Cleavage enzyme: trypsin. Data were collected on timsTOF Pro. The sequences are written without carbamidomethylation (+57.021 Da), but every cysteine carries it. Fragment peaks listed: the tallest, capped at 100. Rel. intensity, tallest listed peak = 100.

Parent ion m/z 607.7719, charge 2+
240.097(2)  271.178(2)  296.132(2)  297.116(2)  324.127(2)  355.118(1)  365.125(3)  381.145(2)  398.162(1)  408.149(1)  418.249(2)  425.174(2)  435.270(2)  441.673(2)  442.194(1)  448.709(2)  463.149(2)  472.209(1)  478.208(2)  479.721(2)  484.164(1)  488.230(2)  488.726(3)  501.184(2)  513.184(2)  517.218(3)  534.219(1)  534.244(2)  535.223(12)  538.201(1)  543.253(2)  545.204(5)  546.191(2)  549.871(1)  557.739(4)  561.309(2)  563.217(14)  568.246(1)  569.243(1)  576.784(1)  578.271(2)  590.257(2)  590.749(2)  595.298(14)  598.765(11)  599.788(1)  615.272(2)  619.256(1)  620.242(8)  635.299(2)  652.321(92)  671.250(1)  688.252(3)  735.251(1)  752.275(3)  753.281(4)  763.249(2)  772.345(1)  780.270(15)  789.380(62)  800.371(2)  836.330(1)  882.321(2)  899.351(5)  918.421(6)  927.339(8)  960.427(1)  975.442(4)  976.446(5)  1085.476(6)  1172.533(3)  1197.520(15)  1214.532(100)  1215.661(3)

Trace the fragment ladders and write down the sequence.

Precursor neutral mass is 1213.529 Da (m/z 607.7719, charge state 2+).

y series, reading in from the C-terminus, initial value water plus a proton (19.018):
y ion 435.270: +416.252 = an open gap
y ion 595.298: +160.028 = C(+57.02)
y ion 652.321: +57.023 = G
y ion 789.380: +137.059 = H
y ion 918.421: +129.041 = E
y ion 975.442: +57.021 = G
From the last y ion up to MH+: 239.09 = an open gap

Reading from the N-terminal end, the b series starts at a proton (1.007):
b ion 240.097: +239.090 = an open gap
b ion 297.116: +57.019 = G
b ion 563.217: +266.101 = a gap that may be E + H (this step gives no order)
b ion 620.242: +57.025 = G
b ion 780.270: +160.028 = C(+57.02)
b ion 927.339: +147.069 = F
Remaining mass between the last b ion and MH+ - H2O: 269.19 = a gap that may be L/I + R (this step gives no order)

Together the steps give {239.090}GEHGCF{269.19}, with each open stretch written as its mass.

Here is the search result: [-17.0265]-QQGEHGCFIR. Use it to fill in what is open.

239.090 Da is [-17.0265]-QQ, whose residues add up to 239.091.
269.19 Da is IR, whose residues add up to 269.185.
Peptide mass: 1213.530 Da (calculated).

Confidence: high
Peak labels: 240.097 (b2+) | 271.178 (y2-NH3+) | 297.116 (b3+) | 324.127 (internal GEH) | 355.118 (internal HGC) | 365.125 (internal GCF) | 408.149 (b4-H2O+) | 435.270 (y3+) | 478.208 (internal GCFI) | 488.230 (y8++) | 535.223 (a5+) | 543.253 (y9-H2O++) | 545.204 (b5-H2O+) | 546.191 (b5-NH3+) | 563.217 (b5+) | 578.271 (y4-NH3+) | 595.298 (y4+) | 598.765 (precursor-H2O++) | 620.242 (b6+) | 635.299 (y5-NH3+) | 652.321 (y5+) | 752.275 (a7+) | 763.249 (b7-NH3+) | 780.270 (b7+) | 789.380 (y6+) | 918.421 (y7+) | 927.339 (b8+) | 975.442 (y8+) | 1214.532 (precursor+)